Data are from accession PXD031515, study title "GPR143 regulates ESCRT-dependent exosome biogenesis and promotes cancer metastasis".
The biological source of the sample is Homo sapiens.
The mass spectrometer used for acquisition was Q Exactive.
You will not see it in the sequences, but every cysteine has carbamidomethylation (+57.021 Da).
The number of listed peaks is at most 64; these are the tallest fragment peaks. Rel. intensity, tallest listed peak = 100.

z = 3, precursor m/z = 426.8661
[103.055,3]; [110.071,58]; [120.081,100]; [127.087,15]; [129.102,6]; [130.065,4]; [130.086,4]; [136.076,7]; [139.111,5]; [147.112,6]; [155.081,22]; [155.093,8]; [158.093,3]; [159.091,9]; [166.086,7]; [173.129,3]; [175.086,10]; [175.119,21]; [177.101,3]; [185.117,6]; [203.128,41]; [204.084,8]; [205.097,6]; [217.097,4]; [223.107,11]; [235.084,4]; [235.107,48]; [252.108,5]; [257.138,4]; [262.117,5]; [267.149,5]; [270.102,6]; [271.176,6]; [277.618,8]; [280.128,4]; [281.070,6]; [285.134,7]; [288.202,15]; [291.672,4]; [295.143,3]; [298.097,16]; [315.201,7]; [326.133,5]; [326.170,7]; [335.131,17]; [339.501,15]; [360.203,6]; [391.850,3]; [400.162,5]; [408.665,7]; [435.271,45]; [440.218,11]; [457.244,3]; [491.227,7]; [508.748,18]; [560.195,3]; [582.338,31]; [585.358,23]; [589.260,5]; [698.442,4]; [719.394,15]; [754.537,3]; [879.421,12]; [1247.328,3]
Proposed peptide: DFHCHFFLR
Certainty: 99%
Molecular formula: C60H79N17O13S | Precursor mass error: +0.1 ppm | Matched intensity: 59% | Residues whose order the peaks leave open: D1-F2
Matched peaks:
[103.055,3] none; [110.071,58] immonium H; [120.081,100] immonium F; [127.087,15] none; [129.102,6] none; [130.065,4] none; [130.086,4] none; [136.076,7] none; [139.111,5] none; [147.112,6] none; [155.081,22] none; [155.093,8] none; [158.093,3] y1-NH3; [159.091,9] none; [166.086,7] none; [173.129,3] none; [175.086,10] none; [175.119,21] y1; [177.101,3] none; [185.117,6] none; [203.128,41] none; [204.084,8] none; [205.097,6] none; [217.097,4] none; [223.107,11] none; [235.084,4] none; [235.107,48] a2; [252.108,5] none; [257.138,4] internal FH-CO; [262.117,5] none; [267.149,5] internal FF-CO; [270.102,6] internal HC-CO; [271.176,6] y2-NH3; [277.618,8] none; [280.128,4] none; [281.070,6] none; [285.134,7] internal FH; [288.202,15] y2; [291.672,4] y4^2+; [295.143,3] internal FF; [298.097,16] internal HC; [315.201,7] none; [326.133,5] none; [326.170,7] none; [335.131,17] none; [339.501,15] y7^3+; [360.203,6] y5^2+; [391.850,3] none; [400.162,5] b3; [408.665,7] none; [435.271,45] y3; [440.218,11] y6^2+; [457.244,3] none; [491.227,7] none; [508.748,18] y7^2+; [560.195,3] b4; [582.338,31] y4; [585.358,23] none; [589.260,5] none; [698.442,4] none; [719.394,15] y5; [754.537,3] none; [879.421,12] y6; [1247.328,3] none